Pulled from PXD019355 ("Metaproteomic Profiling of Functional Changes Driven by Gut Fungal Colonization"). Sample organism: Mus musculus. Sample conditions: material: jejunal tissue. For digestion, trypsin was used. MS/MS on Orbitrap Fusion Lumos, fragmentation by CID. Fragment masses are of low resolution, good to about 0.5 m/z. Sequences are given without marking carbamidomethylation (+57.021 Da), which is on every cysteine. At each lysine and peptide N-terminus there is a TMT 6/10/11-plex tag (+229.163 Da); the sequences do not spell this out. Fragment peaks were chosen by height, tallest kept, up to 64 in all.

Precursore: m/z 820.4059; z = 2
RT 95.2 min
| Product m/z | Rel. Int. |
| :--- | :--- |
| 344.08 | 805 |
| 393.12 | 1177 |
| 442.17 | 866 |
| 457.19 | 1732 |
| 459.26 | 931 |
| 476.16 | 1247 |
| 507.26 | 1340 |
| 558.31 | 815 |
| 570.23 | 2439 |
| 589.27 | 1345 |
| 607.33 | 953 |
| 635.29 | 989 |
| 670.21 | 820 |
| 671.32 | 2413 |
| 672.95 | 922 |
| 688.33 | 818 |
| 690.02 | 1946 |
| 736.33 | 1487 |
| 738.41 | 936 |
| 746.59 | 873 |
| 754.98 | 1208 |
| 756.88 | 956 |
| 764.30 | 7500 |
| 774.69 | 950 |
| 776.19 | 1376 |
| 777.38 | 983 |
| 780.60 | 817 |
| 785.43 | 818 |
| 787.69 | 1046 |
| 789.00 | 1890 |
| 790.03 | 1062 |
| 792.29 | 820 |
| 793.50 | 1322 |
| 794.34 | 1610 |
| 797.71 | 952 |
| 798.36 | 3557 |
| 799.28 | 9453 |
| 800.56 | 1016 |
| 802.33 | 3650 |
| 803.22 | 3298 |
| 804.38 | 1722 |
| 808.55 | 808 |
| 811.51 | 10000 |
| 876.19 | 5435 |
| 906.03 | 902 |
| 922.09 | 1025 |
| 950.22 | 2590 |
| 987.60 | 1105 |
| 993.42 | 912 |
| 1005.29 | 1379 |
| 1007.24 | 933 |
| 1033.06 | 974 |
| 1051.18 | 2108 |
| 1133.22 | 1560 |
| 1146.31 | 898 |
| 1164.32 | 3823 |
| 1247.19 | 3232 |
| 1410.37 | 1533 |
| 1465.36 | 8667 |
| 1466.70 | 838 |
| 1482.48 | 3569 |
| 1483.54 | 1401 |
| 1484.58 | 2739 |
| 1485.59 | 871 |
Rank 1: YNQEWTLWDR
Probability: 99%
Formula: C73[13C]4H107N18[15N]O21
Calculated monoisotopic mass: 1638.7993 Da
Mass error: -1.3 ppm
Backbone bonds with an ion: 8 of 9
Protein: Ubiquitin-like modifier-activating enzyme 1 (Uba1, Q02053)
Position in protein: 948-957
Organism: Mus musculus
Cleavage: one end was not made by the enzyme
Order not fixed by the main ion series: W8-D9
Peak annotations: {"y5": 690.02, "y6": 876.19, "y7": 1005.29, "y8": 1133.22, "y9": 1247.19, "b5": 950.22, "b6": 1051.18, "b7": 1164.32, "b9": 1465.36, "b7-H2O": 1146.31, "precursor-H2O 2+": 811.51}